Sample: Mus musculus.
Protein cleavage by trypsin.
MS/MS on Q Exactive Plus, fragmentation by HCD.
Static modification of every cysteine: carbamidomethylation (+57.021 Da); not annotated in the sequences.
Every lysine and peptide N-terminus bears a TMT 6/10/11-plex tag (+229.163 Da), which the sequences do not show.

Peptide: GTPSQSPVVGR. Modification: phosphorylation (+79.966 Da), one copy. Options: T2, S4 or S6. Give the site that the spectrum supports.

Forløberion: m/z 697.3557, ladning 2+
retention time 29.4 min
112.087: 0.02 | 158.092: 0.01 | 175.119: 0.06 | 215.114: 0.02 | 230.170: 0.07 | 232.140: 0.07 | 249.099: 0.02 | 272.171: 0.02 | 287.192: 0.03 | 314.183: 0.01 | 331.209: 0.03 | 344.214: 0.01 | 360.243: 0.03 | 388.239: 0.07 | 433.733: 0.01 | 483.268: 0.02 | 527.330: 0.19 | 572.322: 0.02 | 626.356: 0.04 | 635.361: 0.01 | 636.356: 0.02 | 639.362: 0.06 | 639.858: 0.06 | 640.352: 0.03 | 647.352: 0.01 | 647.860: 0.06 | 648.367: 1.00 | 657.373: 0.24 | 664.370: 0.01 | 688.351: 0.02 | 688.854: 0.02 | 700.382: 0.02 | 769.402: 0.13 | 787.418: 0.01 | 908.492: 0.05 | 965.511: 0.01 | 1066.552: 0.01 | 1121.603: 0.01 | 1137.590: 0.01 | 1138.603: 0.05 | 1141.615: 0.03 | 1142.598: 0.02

The residue carrying it is S6: GTPSQS(ph)PVVGR. The evidence from b4 at 572.322 and b5 at 700.382 fits S6 and not S4. A fit to b2 at 388.239, b4 at 572.322 and b5 at 700.382 is obtained with S6 and not with T2.

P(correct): 99%
Fragment assignments:
m/z 112.09: imm(R-NH3)
m/z 158.09: y1-NH3
m/z 175.12: y1
m/z 215.11: y2-NH3
m/z 230.17: intact tag
m/z 232.14: y2
m/z 287.19: b1
m/z 314.18: y3-NH3
m/z 331.21: y3
m/z 360.24: a2
m/z 388.24: b2
m/z 527.33: y5
m/z 572.32: b4
m/z 648.37: parent-H3PO4 2+
m/z 688.35: parent-H2O 2+
m/z 688.85: parent-H2O 2+ M+1
m/z 700.38: b5
m/z 769.40: b6-H3PO4
m/z 908.49: y9-H3PO4